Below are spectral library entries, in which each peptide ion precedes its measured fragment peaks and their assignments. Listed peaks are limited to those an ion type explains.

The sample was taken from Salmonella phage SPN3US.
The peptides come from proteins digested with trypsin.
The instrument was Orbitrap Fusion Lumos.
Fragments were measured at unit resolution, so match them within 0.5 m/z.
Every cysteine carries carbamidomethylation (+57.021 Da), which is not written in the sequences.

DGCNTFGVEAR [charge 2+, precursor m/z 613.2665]
ion at 893.47, 51 [y8]
ion at 876.45, 24 [y8-NH3]
ion at 875.46, 11 [y8-H2O]
ion at 779.45, 43 [y7]
ion at 678.38, 89 [y6]
ion at 604.51, 11 [p-H2O²⁺]
ion at 531.35, 100 [y5]
ion at 530.20, 10 [b5-H2O]
ion at 514.30, 17 [y5-NH3]
ion at 438.43, 12 [y8-H2O²⁺]
ion at 375.28, 35 [y3]
ion at 358.23, 10 [y3-NH3]
ion at 333.11, 25 [b3]
ion at 246.24, 52 [y2]
ion at 228.21, 11 [y2-H2O]
ion at 175.19, 28 [y1]
ion at 173.16, 16 [b2]
Reliability: secure, 99%

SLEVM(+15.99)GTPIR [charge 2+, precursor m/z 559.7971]
ion at 918.48, 35 [y8]
ion at 900.49, 6 [y8-H2O]
ion at 789.42, 33 [y7]
ion at 690.39, 51 [y6]
ion at 543.36, 60 [y5]
ion at 525.32, 6 [y5-H2O]
ion at 486.33, 8 [y4]
ion at 430.29, 7 [b4 isotope]
ion at 429.29, 20 [b4]
ion at 395.32, 13 [y7²⁺]
ion at 385.26, 37 [y3]
ion at 368.30, 6 [y3-NH3]
ion at 345.75, 13 [y6²⁺]
ion at 336.85, 9 [y6-H2O²⁺]
ion at 330.21, 40 [b3]
ion at 201.16, 65 [b2]
ion at 183.20, 7 [b2-H2O]
ion at 175.19, 12 [y1]
ion at 173.17, 100 [a2]
Reliability: secure, 99%